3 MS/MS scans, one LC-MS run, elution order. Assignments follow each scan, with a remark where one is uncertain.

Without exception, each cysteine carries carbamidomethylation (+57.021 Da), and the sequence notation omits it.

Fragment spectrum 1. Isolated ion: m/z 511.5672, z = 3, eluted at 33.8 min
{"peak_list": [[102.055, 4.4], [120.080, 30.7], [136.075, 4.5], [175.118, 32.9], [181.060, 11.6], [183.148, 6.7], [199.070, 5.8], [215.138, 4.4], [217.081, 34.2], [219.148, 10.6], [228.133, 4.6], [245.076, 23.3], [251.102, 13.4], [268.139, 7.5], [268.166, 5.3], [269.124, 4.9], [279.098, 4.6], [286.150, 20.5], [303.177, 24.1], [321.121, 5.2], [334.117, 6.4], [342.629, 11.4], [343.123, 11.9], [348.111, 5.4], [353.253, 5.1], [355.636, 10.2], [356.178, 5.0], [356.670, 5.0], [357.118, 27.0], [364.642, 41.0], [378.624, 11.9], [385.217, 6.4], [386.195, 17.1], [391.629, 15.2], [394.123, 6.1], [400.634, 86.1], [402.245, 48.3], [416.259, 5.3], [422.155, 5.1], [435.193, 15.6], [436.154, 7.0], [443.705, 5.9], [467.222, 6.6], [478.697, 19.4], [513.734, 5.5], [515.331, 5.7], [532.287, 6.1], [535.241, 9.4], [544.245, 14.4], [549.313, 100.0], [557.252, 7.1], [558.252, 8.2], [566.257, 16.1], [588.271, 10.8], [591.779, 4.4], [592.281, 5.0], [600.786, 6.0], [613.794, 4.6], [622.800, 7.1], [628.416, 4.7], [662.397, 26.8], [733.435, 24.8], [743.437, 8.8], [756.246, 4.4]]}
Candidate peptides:
1. DEISTTDAIFVQR plus a calcium ion in place of two protons (+37.947 Da), site not determined	strong
Protein match: Plasminogen activator inhibitor 1 (SERPINE1, P05121)
Observed mass: 1531.680 Da
Peak labels: y4 549.313; y3 402.245; a2 217.081; y1 175.118; imm(F) 120.080; y5 662.397; y6 733.435; y2 303.177; b2 245.076; y2-NH3 286.150; y7-NH3 2+ 435.193; y10 2+ 588.271; y3-NH3 385.217; y4-NH3 532.287; y7 2+ 443.705; VQ internal 228.133; imm(E) 102.055

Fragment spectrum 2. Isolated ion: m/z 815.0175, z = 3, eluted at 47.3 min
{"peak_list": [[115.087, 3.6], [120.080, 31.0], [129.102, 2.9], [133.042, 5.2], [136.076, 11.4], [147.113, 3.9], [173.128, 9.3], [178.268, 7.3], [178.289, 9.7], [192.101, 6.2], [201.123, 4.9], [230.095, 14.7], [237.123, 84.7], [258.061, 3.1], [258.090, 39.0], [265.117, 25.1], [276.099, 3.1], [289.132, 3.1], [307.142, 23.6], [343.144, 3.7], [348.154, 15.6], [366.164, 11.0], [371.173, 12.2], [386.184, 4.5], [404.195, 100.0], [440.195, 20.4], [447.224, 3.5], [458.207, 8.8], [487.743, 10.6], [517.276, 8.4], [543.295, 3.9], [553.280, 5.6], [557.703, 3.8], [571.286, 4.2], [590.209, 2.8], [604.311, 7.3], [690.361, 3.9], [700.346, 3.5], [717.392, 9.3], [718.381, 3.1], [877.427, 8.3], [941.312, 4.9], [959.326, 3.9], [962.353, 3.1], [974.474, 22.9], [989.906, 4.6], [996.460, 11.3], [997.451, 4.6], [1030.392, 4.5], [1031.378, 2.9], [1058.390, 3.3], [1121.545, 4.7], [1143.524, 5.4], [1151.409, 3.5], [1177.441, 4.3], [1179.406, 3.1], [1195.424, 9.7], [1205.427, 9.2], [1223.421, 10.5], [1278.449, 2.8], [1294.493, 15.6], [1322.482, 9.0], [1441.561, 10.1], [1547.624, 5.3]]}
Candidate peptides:
1. TYTVGCEECTVFPCLSIPCK with a sodium ion in place of a proton (+21.982 Da) (unlocalised)	strong
Protein match: Metalloproteinase inhibitor 1 (TIMP1, P01033)
Observed mass: 2442.031 Da
Peak labels: y3 404.195; a2 237.123; PC internal 258.090; imm(F) 120.080; b2 265.117; y2 307.142; y8 974.474; b3-H2O 348.154; PC-CO internal 230.095; PCL internal 371.173; imm(Y) 136.076; b3 366.164; y8 2+ 487.743; b10 1223.421; y6 717.392; TV-CO internal 173.128; b10-H2O 1205.427; b11 1322.482; PCLS internal 458.207; y4 517.276; y7 877.427; y5 604.311; imm(C(cam)) 133.042; TV internal 201.123; y9 1121.545; y16 2+ 989.906; y3-H2O 386.184; PCLSI internal 571.286; y1 147.113; b4-H2O 447.224; b8 962.353; y2-H2O 289.132; y1-H2O 129.102

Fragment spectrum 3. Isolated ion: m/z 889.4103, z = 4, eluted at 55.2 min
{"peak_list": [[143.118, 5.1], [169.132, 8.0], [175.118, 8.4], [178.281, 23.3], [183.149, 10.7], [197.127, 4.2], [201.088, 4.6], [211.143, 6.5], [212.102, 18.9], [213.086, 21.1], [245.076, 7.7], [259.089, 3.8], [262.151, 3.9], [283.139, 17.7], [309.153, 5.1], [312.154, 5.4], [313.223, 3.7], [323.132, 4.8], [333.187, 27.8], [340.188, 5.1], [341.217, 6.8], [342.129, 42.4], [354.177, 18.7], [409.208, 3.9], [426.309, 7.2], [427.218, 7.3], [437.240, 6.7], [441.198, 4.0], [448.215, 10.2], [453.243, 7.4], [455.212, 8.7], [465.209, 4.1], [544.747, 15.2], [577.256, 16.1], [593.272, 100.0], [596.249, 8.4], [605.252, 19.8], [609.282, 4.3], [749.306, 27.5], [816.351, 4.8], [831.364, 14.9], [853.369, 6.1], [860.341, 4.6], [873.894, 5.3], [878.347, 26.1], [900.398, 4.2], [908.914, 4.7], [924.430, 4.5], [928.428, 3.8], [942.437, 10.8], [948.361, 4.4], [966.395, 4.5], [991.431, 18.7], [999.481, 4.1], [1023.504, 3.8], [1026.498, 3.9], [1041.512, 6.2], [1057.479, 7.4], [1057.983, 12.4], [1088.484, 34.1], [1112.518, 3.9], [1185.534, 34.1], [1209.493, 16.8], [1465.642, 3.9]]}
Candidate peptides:
1. LGLGIDEDEVAAEEPNAAVPDEIPPLEGDEDASR, carrying a sodium ion in place of a proton (+21.982 Da) at an undetermined site	weak
Observed mass: 3553.612 Da
Peak labels: y11 2+ 593.272; y10 1088.484; y11 1185.534; y3 333.187; y7 749.306; y8 878.347; PD internal 213.086; PN internal 212.102; y9 991.431; PNAA internal 354.177; PNA internal 283.139; y5 577.256; y10 2+ 544.747; y15 2+ 831.364; y20 2+ 13C 1057.983; b9 942.437; IP-CO internal 183.149; y4 448.215; y1 175.118; VP-CO internal 169.132; DE internal 245.076; y20 2+ 1057.479; PNAAV internal 453.243; b4 341.217; PPLE internal 437.240; IP internal 211.143; b10 1041.512; VPD internal 312.154; PLE internal 340.188; a2 143.118; y8-H2O 860.341; AE internal 201.088; b9-H2O 924.430; PPLEGD internal 609.282; VP internal 197.127; y2 262.151; b10-H2O 1023.504; a4 313.223

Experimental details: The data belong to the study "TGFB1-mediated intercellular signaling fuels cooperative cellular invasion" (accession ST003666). In terms of species, the sample is from Homo sapiens. The study asks how leader and follower cell subpopulations, isolated from a collectively invading cancer cell population by image-guided selection (SaGA), communicate during cooperative invasion. Conditioned media from the two subpopulations were compared by label-free proteomics to define differences in their secreted proteins. Sample conditions: material: conditioned medium; strain: follower subpopulation. Protease used: trypsin. Peptides were fragmented with HCD and the spectra were recorded on Thermo Orbitrap Fusion Lumos Tribrid.